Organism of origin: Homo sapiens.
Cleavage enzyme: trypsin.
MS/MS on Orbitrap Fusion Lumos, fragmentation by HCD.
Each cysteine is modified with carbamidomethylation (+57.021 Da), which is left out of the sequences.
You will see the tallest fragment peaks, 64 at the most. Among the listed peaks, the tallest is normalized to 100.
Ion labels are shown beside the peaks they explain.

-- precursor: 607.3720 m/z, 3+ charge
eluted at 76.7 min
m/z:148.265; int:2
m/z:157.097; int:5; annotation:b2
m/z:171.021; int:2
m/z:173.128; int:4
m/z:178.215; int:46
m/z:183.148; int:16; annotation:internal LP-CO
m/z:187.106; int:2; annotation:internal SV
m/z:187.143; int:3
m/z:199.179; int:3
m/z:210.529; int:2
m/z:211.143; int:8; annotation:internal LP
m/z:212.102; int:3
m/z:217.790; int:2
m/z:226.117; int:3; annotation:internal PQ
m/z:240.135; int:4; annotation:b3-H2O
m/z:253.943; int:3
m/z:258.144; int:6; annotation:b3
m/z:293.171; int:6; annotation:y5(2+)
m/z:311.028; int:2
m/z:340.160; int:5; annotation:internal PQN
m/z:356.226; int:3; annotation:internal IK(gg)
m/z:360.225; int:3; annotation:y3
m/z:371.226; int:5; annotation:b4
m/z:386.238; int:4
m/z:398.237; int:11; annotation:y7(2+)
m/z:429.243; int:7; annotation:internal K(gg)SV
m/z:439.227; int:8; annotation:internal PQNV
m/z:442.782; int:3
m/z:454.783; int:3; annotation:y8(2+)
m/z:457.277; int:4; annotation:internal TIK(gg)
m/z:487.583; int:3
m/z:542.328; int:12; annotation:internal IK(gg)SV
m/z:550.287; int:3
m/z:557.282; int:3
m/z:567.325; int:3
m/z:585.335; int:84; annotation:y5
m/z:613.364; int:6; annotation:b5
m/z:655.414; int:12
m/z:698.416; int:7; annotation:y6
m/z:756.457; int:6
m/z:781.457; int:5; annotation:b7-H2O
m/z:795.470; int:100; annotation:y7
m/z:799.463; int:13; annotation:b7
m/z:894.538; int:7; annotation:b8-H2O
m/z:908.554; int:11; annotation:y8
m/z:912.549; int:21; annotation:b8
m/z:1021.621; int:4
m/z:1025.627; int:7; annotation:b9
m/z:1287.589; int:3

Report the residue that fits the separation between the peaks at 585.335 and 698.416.
Measured gap 113.081 versus residue mass 113.084: a match to leucine or isoleucine (L/I).

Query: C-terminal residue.
Lysine (K)

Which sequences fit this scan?
1. GVTIK(gg)SVILPLPQNVK (confidence 99%)

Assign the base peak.
m/z 795.470 corresponds to y7, i.e. the last 7 residues (PLPQNVK), charge 1+.